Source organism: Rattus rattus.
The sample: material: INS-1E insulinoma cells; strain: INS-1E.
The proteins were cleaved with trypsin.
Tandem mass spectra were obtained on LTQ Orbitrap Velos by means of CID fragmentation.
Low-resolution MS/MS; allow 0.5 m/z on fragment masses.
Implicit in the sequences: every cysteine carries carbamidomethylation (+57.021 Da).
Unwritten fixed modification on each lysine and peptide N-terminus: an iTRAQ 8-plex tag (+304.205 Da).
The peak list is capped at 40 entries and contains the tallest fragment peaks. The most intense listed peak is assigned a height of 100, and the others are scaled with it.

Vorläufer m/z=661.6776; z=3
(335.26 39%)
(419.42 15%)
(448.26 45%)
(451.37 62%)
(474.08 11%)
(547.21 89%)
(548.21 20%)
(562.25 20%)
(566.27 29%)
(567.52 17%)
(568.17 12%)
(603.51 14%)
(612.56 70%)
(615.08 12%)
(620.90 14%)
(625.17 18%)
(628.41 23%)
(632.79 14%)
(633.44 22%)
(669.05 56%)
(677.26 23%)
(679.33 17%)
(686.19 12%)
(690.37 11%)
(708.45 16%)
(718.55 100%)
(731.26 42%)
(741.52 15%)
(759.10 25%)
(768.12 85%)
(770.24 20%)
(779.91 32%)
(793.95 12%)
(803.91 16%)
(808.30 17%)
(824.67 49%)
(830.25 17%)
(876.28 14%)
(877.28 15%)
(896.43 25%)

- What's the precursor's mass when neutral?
  1982.011 Da = 3 × (m/z − 1.00728).

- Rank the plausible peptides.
  DM[Oxidation]ALGESEALVVLCR
Confidence: very strong

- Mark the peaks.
  335.26 -> y2 | 448.26 -> y3 | 547.21 -> y4 | 830.25 -> y7 | 808.30 -> b5 | 612.56 -> b9(2+) | 669.05 -> b10(2+) | 718.55 -> b11(2+) | 768.12 -> b12(2+) | 824.67 -> b13(2+) | 548.21 -> y4+i

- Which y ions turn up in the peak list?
  y2, y3, y4 and y7.

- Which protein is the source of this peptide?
  URB1 ribosome biogenesis homolog (Urb1, D4A7S4, Rattus norvegicus), residues 2251 to 2265 (not unique: other genes encoding it, 1).

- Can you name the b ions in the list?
  b5, b9, b10, b11, b12 and b13.

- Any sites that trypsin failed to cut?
  Count: 0.